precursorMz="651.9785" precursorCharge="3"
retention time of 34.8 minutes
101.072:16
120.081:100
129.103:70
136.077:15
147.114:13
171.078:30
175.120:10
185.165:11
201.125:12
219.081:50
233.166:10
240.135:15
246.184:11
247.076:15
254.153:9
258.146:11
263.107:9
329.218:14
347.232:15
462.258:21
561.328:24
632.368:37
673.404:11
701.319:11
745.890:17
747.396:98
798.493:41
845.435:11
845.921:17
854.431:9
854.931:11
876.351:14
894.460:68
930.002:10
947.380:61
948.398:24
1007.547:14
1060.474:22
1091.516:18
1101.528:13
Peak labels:
ion	m/z
y1	147.114
y2	246.184
y3	347.232
y4	462.258
y5	561.328
y6	632.368
y7	747.396
y8	894.460
y9	1007.547
y15(2+)	854.431
b2	247.076
b7	876.351
b8	947.380
b9	1060.474
y1-18	129.103
y3-18	329.218
y15-18(2+)	845.435
y15-17(2+)	845.921
a2	219.081
int TV	201.125
int KE-18	240.135
int KE	258.146
immonium Q	101.072
immonium F	120.081
y15(2+) M+1	854.931
First choice: DMQEDKEALFDAVDTVK
Assignment confidence: high, 99%
PTMs: none
Chemical formula: C83H132N20O32S
Calculated monoisotopic mass: 1952.9037 Da
Precursor error: +5.1 ppm
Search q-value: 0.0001
From protein: Argininosuccinate lyase (argH, A0A1M6E606)
Stretches of unproven order: D1-M2, Q3-E7

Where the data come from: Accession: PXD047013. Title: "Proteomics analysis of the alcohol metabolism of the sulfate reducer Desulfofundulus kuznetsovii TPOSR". Sample species: Desulfofundulus sp. TPOSR. Peptides were produced with trypsin as the protease. Fragmentation by HCD; spectra measured on Orbitrap Exploris 480.